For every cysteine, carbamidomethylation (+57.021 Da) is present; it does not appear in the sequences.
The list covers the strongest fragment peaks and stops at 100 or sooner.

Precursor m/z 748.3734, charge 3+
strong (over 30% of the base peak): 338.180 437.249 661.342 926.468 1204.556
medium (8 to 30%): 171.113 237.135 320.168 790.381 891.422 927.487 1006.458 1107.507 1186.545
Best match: ISHVINFDIPTDTESYVHR
Reliability: very high
Modifications: none; Matched intensity: 93%; Backbone bonds with an ion: 9 of 18
Assigned peaks:
internal HV 237.135
b(3)-H2O 320.168
b(3) 338.180
b(4) 437.249
y(5) 661.342
y(6) 790.381
y(7) 891.422
b(8) 926.468
y(8) 1006.458
y(9) 1107.507
y(10)-H2O 1186.545
y(10) 1204.556

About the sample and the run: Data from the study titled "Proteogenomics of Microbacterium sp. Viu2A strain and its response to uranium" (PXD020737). The specimen is from Microbacterium sp. Experimental condition: strain: Viu2A. For digestion, trypsin was used. Instrument | Q Exactive HF.